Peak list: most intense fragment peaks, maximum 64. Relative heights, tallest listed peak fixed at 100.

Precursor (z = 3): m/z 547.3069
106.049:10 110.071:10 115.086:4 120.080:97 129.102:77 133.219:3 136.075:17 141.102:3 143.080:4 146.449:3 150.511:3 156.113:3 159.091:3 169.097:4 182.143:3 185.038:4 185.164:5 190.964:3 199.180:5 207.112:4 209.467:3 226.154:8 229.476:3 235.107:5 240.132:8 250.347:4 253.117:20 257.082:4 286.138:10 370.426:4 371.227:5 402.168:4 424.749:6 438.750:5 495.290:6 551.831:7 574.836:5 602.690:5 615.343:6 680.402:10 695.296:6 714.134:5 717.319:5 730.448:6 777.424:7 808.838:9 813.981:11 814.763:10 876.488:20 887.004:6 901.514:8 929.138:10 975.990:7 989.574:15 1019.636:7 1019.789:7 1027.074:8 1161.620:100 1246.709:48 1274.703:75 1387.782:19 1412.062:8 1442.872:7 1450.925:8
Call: TDRKYLVIGDLLFS
Est. probability: 99%
Modified residues: none
Mass error: +0.5 ppm
Intensity explained: 56%
Bond coverage: 7 of 13
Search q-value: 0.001
Organism: Bos taurus
Fragment annotation: 1161.620 (b10); 120.080 (immonium F); 1274.703 (b11); 1246.709 (a11); 253.117 (y2); 876.488 (b7); 1387.782 (b12); 136.075 (immonium Y); 989.574 (b8); 286.138 (internal IGD); 106.049 (y1); 777.424 (b6); 495.290 (b8^2+); 438.750 (b7^2+); 235.107 (y2-H2O)

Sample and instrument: Organism: Bos taurus. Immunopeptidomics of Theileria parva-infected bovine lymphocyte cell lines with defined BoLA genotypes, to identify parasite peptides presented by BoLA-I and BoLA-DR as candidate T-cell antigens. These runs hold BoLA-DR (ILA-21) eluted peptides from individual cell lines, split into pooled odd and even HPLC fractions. The analysis was done without digesting the sample with a protease.